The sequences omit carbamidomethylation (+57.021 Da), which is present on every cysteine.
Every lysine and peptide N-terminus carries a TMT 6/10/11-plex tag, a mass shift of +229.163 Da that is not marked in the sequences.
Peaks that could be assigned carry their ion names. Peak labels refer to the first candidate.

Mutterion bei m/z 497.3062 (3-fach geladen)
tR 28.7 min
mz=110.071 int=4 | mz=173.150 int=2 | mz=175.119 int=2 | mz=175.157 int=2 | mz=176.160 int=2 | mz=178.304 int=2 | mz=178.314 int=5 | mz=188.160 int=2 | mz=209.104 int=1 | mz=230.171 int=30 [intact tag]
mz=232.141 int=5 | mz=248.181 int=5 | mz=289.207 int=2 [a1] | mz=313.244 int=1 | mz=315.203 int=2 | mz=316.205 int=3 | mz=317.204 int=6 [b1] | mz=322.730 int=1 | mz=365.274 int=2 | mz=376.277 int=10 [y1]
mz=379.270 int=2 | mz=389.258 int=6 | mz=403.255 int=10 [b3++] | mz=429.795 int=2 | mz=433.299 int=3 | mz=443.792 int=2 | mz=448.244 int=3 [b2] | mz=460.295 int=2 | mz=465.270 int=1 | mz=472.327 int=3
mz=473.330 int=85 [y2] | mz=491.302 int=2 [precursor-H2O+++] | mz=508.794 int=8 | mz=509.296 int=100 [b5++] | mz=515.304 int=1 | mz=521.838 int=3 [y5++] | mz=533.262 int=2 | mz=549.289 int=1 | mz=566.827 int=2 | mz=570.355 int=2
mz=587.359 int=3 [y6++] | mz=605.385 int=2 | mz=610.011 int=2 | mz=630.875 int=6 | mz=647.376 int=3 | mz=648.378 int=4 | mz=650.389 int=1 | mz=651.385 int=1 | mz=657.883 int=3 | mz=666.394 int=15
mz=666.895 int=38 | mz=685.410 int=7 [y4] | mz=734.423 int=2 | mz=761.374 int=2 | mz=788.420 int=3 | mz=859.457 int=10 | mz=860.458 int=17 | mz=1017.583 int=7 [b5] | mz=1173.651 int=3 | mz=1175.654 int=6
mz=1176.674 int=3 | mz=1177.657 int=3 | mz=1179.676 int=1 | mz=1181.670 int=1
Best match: SMKPDPK
Probability: 0.99
Also possible: -
Molecular formula: C58[13C]12H119N12[15N]3O17S; Monoisotopic mass: 1488.8943 Da; Precursor error: +1.7 ppm; Order not shown by the fragments: P4-D5

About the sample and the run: Derived from Arabidopsis thaliana. Digest: trypsin. Precursors were fragmented using HCD; instrument: Orbitrap Fusion Lumos.